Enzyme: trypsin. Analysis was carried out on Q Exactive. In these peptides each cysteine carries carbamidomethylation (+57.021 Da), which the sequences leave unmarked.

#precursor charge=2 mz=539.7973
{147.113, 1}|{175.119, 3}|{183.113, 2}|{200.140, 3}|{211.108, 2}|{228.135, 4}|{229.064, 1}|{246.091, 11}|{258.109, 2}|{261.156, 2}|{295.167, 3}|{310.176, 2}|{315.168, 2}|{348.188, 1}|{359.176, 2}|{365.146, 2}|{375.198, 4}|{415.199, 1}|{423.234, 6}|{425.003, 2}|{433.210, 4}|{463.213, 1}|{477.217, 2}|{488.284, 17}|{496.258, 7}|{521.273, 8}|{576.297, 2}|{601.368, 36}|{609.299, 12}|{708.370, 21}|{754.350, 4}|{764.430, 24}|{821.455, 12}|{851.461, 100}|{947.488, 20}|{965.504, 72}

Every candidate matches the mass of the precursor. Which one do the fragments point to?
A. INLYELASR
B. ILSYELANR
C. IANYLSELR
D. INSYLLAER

D, sequence INSYLLAER.

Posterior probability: 99%
Peak annotations:
y1 175.119
y3 375.198
y4 488.284
y5 601.368
y6 764.430
y7 851.461
y8 965.504
b2 228.135
b3 315.168
y8-H2O 947.488
b2-NH3 211.108
a2 200.140
int NSY 365.146